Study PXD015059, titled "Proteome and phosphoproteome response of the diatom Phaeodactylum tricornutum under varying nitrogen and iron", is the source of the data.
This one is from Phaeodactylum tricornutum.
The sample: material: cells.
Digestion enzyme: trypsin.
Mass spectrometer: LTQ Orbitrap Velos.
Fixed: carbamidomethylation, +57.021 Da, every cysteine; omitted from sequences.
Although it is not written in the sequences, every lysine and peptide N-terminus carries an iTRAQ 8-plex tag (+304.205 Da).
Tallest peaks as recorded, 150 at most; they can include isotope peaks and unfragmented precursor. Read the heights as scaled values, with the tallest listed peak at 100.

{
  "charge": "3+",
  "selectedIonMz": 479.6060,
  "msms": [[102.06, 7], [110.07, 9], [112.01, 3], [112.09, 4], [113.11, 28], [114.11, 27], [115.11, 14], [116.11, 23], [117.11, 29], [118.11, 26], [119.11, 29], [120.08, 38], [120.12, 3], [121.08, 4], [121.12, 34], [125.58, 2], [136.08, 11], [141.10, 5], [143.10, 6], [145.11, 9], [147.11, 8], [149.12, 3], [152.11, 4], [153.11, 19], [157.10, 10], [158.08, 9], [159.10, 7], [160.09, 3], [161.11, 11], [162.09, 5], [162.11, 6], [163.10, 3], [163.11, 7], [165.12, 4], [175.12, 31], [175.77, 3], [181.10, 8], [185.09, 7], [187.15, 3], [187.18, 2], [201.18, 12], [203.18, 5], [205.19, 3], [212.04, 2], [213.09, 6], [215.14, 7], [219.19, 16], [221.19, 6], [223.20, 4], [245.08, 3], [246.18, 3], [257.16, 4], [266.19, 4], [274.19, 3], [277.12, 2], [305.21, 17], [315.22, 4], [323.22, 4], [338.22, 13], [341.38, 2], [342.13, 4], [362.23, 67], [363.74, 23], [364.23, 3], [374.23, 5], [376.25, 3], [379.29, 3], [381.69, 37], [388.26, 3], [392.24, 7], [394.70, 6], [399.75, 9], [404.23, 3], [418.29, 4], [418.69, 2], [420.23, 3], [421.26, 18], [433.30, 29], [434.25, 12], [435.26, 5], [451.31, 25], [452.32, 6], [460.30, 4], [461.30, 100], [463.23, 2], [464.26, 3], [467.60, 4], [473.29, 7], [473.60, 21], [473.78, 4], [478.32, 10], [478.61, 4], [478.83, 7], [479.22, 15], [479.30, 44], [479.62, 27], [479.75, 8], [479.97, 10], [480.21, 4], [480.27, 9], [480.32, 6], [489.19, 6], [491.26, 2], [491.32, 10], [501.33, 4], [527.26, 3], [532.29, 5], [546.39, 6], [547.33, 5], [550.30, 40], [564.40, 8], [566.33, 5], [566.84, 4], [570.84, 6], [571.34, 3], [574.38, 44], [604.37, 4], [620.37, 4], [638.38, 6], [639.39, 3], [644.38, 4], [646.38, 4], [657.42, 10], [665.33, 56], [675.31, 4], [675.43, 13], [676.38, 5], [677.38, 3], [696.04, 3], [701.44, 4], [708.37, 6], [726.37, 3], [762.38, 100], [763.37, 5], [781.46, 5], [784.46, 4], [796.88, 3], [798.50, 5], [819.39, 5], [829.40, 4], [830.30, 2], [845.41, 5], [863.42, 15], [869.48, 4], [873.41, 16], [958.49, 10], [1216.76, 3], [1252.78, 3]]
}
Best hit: GVLTPDEFVR
Confidence: 0.99
Modified residues: only the fixed ones | Calculated monoisotopic mass: 1435.7978 Da | Error: -1.1 ppm | Explained intensity: 54% | Protein match: Autophagy-related protein 3 (PTTT1_LOCUS1827, A0A8J9SUJ1) | Protein positions: 25-34 | Protein's organism: Phaeodactylum tricornutum | Observed mass: 1435.796 Da | Residues the ladder does not order: none
Explained peaks:
461.30	b2
762.38	y6
362.23	b1
665.33	y5
574.38	b3
550.30	y4
381.69	y6^2
121.12	tag reporter
175.12	y1
117.11	tag reporter
119.11	tag reporter
433.30	a2
113.11	tag reporter
114.11	tag reporter
118.11	tag reporter
116.11	tag reporter
473.60	precursor-H2O^3
421.26	y3
863.42	y7
115.11	tag reporter
675.43	b4
958.49	y8-H2O
657.42	b4-H2O
185.09	internal PD-CO
215.14	internal LT
102.06	imm E
489.19	internal PDEF
213.09	internal PD
546.39	a3
532.29	y4-H2O
763.37	y6 isotope
845.41	y7-H2O
342.13	internal PDE
112.09	imm R-NH3
257.16	y2-NH3
120.12	tag reporter
404.23	y3-NH3
274.19	y2